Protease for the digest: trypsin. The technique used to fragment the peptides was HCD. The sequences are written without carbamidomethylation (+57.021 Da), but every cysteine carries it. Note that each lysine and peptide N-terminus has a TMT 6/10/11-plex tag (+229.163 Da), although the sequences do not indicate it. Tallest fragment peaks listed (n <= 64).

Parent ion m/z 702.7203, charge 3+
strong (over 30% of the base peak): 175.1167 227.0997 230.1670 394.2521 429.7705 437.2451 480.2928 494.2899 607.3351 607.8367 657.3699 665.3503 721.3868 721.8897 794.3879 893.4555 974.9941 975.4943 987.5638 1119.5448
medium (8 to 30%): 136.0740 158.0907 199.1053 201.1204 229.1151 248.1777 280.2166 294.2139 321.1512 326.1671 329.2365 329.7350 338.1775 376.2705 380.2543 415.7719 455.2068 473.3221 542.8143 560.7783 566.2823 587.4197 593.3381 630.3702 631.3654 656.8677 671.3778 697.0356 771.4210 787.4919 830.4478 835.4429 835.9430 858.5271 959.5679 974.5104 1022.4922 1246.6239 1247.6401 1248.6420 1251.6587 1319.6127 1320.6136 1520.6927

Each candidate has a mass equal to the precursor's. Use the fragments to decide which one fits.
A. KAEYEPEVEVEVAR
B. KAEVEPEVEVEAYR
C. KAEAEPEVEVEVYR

Result: C, KAEAEPEVEVEVYR.

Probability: 0.99
Assignments: 230.1670 is whole tag | 494.2899 is b5^2 | 394.2521 is b3^2 | 1119.5448 is y9 | 607.8367 is b7^2 isotope | 607.3351 is b7^2 | 175.1167 is y1 | 721.8897 is b9^2 isotope | 721.3868 is b9^2 | 893.4555 is y7 | 665.3503 is y5 | 429.7705 is b4^2 | 794.3879 is y6 | 987.5638 is b5 | 437.2451 is y3 | 321.1512 is y2-NH3 | 1022.4922 is y8 | 787.4919 is b3 | 835.9430 is b11^2 isotope | 858.5271 is b4 | 656.8677 is b8^2 | 455.2068 is EPEV internal | 326.1671 is PEV internal | 566.2823 is y4 | 542.8143 is b6^2 | 587.4197 is b1 | 136.0740 is imm. Y | 1320.6136 is y11 isotope | 697.0356 is precursor-NH3^3 | 338.1775 is y2 | 294.2139 is b1^2 | 329.7350 is b2^2 | 835.4429 is b11^2 | 158.0907 is y1-NH3 | 1319.6127 is y11